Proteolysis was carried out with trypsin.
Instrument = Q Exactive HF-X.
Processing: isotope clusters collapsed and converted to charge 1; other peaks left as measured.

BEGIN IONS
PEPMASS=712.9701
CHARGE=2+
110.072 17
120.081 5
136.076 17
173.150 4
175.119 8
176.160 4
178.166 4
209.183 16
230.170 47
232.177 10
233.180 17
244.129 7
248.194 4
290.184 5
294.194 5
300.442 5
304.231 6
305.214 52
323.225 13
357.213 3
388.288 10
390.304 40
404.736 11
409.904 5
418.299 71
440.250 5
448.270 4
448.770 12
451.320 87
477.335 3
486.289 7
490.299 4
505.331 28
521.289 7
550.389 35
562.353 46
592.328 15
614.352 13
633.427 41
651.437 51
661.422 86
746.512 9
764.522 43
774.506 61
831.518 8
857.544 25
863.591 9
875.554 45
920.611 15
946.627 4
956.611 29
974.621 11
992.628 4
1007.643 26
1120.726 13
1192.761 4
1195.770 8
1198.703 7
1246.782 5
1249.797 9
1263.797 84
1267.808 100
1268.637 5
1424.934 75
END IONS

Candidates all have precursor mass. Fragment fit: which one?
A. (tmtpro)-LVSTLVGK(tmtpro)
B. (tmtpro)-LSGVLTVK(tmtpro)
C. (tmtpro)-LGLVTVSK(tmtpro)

(tmtpro)-LSGVLTVK(tmtpro), candidate B.

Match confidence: 0.99
Fragment matches: internal-SGV 244.129, intact tag 305.214, internal-SGVL 357.213, a1 390.304, b1 418.299, y1 451.320, a2 477.335, b2 505.331, y2 550.389, b3 562.353, y3-H2O 633.427, y3 651.437, b4 661.422, y4-H2O 746.512, y4 764.522, b5 774.506, b6-H2O 857.544, y5 863.591, b6 875.554, y6 920.611, a7 946.627, b7-H2O 956.611, b7 974.621, y7 1007.643, precursor 1424.934